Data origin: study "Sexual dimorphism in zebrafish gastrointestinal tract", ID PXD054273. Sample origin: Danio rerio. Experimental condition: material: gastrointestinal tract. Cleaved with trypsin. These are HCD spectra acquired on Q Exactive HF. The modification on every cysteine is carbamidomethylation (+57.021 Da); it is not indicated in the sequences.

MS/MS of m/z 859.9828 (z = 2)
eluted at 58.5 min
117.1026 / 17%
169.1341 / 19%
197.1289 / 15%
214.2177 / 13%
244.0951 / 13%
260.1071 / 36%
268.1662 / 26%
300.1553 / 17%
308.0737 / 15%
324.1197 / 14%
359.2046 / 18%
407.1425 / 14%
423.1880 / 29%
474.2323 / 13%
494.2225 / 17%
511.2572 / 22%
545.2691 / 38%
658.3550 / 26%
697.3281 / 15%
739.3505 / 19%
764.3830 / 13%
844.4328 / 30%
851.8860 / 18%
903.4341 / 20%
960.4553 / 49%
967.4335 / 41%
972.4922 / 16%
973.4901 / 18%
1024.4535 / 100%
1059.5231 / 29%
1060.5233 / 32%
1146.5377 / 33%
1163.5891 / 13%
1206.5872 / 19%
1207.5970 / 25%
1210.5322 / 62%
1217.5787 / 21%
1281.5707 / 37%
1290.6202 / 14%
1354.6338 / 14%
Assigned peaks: 764.3830 (y6), 300.1553 (b3)
Candidate peptides: {"LEGIITTVKPLDYEK": "low, 60%"}
Observed mass: 1717.951 Da